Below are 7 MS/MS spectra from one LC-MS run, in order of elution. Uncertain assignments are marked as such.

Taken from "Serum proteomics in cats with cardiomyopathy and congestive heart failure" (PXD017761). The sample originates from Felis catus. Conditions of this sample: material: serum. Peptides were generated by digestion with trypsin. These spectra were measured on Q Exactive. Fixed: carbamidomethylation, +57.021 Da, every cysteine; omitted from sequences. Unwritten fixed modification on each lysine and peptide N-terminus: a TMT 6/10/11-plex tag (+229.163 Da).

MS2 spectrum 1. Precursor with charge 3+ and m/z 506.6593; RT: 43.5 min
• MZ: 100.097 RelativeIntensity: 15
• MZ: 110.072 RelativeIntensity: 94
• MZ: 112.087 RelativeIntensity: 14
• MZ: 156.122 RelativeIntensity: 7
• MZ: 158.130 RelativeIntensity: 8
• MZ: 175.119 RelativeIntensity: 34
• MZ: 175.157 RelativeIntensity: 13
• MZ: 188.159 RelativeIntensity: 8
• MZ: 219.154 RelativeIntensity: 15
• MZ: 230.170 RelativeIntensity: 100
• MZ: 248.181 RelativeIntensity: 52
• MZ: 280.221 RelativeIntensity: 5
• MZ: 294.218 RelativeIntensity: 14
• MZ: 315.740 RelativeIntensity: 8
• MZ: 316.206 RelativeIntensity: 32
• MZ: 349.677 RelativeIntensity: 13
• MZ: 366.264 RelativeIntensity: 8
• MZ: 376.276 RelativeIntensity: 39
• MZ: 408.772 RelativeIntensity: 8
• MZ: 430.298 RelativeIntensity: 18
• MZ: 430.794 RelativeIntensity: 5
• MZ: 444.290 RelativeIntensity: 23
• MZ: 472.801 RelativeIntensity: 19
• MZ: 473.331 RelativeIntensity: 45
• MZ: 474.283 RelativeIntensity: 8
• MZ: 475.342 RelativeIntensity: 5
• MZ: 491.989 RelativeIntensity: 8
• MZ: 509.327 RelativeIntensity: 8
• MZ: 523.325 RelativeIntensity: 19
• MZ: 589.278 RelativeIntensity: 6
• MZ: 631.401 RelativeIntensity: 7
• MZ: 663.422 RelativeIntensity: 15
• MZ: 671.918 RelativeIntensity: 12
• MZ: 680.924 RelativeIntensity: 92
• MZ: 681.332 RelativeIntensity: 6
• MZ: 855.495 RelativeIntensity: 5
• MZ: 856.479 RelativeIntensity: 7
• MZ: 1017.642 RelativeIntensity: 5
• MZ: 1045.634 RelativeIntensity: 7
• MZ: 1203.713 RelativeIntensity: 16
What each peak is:
376.276,y1 +K
473.331,y2 +P
631.401,y4 +GT
316.206,y4++
294.218,b1++ +K
408.772,b4++ +ATG
444.290,b5++ +A
472.801,b6++ +G
1045.634,b7 +T
523.325,b7++
1017.642,a7
230.170,cleaved tag
Suggested sequence: KATGAGTPK, probability 0.99
Mods: only the fixed ones
Molecular formula: C59[13C]12H123N14[15N]3O18
Bond coverage: 6 of 8
From protein: H15 domain-containing protein (H1-3, A0ABI7Y5R8)
Taxon: Felis catus
Residues the ladder does not order: A2-G4

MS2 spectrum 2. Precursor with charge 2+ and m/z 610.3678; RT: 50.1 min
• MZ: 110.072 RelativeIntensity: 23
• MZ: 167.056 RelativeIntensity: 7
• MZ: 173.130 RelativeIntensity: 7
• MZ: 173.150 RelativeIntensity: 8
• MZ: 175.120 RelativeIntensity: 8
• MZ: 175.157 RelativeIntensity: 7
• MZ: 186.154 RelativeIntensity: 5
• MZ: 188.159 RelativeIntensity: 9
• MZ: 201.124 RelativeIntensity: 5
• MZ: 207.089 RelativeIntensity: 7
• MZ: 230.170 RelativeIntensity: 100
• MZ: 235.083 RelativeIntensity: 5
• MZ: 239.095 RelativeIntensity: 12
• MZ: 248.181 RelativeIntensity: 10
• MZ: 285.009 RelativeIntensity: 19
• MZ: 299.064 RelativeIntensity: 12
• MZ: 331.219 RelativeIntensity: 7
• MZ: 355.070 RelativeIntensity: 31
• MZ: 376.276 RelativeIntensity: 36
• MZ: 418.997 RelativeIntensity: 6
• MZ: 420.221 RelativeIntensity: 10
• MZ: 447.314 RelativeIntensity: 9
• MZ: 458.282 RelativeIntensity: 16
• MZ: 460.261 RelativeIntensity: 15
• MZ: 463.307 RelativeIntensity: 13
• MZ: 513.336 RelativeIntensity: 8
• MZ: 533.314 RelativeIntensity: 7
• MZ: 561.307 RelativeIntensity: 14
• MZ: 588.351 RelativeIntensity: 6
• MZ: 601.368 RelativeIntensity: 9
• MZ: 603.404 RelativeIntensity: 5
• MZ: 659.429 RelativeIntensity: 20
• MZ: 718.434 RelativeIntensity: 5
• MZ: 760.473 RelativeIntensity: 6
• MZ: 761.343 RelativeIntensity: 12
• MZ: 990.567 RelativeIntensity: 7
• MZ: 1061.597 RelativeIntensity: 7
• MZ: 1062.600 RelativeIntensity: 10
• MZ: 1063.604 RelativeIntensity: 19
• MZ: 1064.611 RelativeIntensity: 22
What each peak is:
376.276,y1 +K
463.307,y2 +S
659.429,y4 +PV
760.473,y5 +T
331.219,b1 +T
460.261,b2 +E
561.307,b3 +T
533.314,a3
601.368,p-H2O++
230.170,cleaved tag
Suggested sequence: TETPVSK, probability 0.80 / other, probability 0.20

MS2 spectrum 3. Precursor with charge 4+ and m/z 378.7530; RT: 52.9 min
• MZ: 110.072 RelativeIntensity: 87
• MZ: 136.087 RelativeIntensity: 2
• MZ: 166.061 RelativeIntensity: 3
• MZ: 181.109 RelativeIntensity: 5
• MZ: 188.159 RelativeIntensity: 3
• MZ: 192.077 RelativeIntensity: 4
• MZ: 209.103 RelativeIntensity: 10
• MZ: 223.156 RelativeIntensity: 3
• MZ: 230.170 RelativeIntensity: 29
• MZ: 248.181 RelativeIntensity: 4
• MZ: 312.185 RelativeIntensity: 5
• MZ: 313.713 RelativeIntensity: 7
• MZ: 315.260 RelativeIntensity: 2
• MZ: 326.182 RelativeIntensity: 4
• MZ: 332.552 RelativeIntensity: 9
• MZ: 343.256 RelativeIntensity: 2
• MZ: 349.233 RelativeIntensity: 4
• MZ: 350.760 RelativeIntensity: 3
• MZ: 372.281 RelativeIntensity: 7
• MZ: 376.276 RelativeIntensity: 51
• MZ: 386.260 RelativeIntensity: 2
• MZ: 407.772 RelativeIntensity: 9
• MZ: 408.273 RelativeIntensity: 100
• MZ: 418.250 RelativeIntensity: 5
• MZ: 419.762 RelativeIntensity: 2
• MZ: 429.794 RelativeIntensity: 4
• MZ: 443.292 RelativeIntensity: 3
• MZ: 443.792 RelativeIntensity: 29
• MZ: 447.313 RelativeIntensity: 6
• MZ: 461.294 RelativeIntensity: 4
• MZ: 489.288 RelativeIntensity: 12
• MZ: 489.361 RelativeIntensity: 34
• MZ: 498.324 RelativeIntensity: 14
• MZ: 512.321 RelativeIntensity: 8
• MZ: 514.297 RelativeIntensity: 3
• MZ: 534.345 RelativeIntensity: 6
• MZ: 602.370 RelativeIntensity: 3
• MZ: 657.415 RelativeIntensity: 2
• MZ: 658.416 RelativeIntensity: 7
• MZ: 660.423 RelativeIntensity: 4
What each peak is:
376.276,y1 +K
489.361,y2 +L
313.713,y3++ +H
349.233,y4++ +A
343.256,b1 +I
350.760,b2++ +K
408.273,b3++ +D
443.792,b4++ +A
512.321,b5++ +H
315.260,a1
181.109,internal-AH-CO
209.103,internal-AH
110.072,immonium H
230.170,cleaved tag
Suggested sequence: IKDAHLK, probability 0.99
Mods: only the fixed ones
Molecular formula: C61[13C]12H125N14[15N]3O16
Bond coverage: 6 of 6
From protein: Complement component C9 (C9, A0ABI8A5A3)
Taxon: Felis catus
Residues the ladder does not order: none

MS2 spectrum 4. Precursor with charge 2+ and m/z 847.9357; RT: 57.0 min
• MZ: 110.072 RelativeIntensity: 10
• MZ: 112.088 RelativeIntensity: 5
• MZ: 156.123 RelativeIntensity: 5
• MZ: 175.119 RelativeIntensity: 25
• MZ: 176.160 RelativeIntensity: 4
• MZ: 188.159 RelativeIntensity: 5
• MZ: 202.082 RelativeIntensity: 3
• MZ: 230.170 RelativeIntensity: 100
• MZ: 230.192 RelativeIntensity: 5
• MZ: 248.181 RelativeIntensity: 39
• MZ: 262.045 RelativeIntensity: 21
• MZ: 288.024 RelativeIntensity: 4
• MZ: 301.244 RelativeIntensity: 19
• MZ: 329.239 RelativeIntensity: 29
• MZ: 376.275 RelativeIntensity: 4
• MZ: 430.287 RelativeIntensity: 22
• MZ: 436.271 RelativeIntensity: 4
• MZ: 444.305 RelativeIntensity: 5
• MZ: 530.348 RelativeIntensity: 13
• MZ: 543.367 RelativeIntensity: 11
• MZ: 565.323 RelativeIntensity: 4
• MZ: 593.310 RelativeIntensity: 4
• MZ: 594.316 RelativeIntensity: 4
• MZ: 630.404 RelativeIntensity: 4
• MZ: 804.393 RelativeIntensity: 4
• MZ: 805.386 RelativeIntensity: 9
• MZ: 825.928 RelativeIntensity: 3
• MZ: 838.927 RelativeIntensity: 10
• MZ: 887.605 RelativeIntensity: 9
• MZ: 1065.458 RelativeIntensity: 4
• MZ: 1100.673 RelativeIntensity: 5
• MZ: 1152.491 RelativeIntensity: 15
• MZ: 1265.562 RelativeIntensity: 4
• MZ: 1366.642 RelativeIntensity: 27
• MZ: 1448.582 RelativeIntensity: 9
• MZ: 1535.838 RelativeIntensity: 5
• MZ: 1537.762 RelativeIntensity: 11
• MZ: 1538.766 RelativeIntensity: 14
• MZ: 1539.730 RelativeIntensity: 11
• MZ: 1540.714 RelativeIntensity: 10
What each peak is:
175.119,y1 +R
804.393,y8
1366.642,y13
329.239,b1 +V
430.287,b2 +T
543.367,b3 +I
630.404,b4 +S
301.244,a1
838.927,p-H2O++
112.088,immonium R-NH3
230.170,cleaved tag
Suggested sequence: VTISCTGSNSNIGR, probability 0.90
Mods: only the fixed ones
Molecular formula: C65[13C]4H120N21[15N]O25S
Bond coverage: 6 of 13
From protein: Ig lambda variable (A0A291NHA9)
Taxon: Felis catus
Residues the ladder does not order: C5-T6, G7-G13

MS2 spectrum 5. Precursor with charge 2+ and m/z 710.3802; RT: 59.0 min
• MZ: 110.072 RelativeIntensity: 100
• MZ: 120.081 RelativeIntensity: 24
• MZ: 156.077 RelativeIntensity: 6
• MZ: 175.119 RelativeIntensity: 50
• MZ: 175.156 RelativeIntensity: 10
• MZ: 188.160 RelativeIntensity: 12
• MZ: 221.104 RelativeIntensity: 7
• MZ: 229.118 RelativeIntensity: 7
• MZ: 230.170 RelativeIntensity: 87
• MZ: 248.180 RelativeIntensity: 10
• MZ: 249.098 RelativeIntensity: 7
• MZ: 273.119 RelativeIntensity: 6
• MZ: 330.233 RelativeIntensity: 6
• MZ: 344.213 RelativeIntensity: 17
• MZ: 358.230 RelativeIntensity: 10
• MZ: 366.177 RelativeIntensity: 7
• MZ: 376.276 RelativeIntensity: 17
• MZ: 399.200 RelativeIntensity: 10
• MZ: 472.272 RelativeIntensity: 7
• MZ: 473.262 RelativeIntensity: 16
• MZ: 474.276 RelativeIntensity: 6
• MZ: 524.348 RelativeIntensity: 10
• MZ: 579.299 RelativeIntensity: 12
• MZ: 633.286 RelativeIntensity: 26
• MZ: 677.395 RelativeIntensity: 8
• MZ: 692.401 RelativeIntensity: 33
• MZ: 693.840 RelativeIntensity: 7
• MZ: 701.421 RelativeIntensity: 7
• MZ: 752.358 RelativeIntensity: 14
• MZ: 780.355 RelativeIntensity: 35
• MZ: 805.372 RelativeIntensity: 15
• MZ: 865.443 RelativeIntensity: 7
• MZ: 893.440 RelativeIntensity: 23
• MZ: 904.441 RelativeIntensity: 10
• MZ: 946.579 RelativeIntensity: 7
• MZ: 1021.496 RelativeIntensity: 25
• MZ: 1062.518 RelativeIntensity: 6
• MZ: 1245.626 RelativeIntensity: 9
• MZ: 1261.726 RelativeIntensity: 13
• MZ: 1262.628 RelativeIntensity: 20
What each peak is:
175.119,y1 +R
1062.518,y9
358.230,b1 +Q
805.372,b5
904.441,b6 +V
1245.626,b9 +ILD
273.119,y2-NH3
330.233,a1
230.170,cleaved tag
Suggested sequence: QCEGTVILDR, probability 0.90
Mods: only the fixed ones
Molecular formula: C56[13C]4H103N16[15N]O20S
Bond coverage: 4 of 9
From protein: Cathelicidin antimicrobial peptide C-terminal domain-containing protein (CAMP, A0ABI8AQL2)
Taxon: Felis catus
Residues the ladder does not order: C2-T5, I7-D9

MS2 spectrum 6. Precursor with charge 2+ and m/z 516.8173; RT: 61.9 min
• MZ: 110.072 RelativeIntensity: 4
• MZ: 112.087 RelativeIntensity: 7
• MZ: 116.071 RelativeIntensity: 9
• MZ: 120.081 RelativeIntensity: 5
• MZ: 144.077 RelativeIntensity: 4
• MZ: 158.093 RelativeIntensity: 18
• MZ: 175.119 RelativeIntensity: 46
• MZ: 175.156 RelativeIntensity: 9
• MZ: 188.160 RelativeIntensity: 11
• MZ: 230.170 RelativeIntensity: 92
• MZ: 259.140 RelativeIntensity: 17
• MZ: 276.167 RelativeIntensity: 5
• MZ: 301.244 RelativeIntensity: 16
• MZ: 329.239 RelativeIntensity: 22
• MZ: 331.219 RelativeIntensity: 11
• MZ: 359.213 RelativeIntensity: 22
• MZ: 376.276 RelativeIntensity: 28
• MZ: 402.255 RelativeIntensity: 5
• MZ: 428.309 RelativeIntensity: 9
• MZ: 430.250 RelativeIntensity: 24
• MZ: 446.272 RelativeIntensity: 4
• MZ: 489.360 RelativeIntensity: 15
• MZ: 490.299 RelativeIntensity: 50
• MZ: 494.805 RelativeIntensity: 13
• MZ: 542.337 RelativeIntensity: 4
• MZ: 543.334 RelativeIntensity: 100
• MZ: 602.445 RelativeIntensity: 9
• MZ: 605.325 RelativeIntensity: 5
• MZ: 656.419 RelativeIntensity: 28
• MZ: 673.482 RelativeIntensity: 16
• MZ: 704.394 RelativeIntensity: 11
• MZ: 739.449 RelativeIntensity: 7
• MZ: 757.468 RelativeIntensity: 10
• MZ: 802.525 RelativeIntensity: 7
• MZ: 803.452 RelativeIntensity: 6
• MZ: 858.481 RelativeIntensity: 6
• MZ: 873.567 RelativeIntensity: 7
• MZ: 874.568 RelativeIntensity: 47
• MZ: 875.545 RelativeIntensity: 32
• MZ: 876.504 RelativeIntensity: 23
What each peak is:
175.119,y1 +R
276.167,y2 +T
490.299,y4 +LT
605.325,y5 +D
704.394,y6 +V
329.239,b1 +V
428.309,b2 +V
543.334,b3 +D
656.419,b4 +L
757.468,b5 +T
158.093,y1-NH3
259.140,y2-NH3
739.449,b5-H2O
301.244,a1
112.087,immonium R-NH3
230.170,cleaved tag
Suggested sequence: VVDLTTR, probability 0.99
Mods: only the fixed ones
Molecular formula: C42[13C]4H82N11[15N]O14
Bond coverage: 6 of 6
From protein: Ig-like domain-containing protein (A0ABI7Y275)
Taxon: Felis catus
Residues the ladder does not order: none

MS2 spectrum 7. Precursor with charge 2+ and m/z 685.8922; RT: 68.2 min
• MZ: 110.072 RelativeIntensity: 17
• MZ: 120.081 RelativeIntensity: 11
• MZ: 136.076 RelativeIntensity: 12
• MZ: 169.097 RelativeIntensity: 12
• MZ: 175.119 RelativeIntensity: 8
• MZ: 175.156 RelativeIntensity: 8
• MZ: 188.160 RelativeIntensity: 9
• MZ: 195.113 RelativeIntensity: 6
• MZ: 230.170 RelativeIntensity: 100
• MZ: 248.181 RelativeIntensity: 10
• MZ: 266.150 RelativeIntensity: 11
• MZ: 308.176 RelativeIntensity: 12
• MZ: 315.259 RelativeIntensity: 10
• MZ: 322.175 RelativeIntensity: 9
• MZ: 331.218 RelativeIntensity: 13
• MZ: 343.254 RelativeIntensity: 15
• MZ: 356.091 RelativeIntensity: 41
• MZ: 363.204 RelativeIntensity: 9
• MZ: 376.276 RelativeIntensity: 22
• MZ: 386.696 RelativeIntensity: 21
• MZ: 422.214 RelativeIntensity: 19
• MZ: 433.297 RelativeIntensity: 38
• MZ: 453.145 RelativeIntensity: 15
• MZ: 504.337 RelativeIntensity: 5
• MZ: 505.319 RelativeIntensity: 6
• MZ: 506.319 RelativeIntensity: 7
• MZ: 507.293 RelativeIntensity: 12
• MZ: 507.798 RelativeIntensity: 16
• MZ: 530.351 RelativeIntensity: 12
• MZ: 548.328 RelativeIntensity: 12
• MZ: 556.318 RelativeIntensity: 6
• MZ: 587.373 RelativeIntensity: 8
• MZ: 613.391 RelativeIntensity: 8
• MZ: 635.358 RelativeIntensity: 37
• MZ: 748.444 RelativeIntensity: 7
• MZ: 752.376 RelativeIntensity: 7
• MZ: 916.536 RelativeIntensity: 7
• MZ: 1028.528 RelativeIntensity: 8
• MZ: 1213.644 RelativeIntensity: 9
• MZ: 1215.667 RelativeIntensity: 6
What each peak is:
376.276,y1 +K
752.376,y4 +SEC
1028.528,y6 +YL
343.254,b1 +I
506.319,b2 +Y
315.259,a1
136.076,immonium Y
230.170,cleaved tag
Suggested sequence: IYLSECK, probability 0.90
Mods: only the fixed ones
Molecular formula: C56[13C]8H105N11[15N]2O17S
Bond coverage: 4 of 6
From protein: Plasminogen (PLG, A0ABI7ZLQ3)
Taxon: Felis catus
Residues the ladder does not order: S4-C6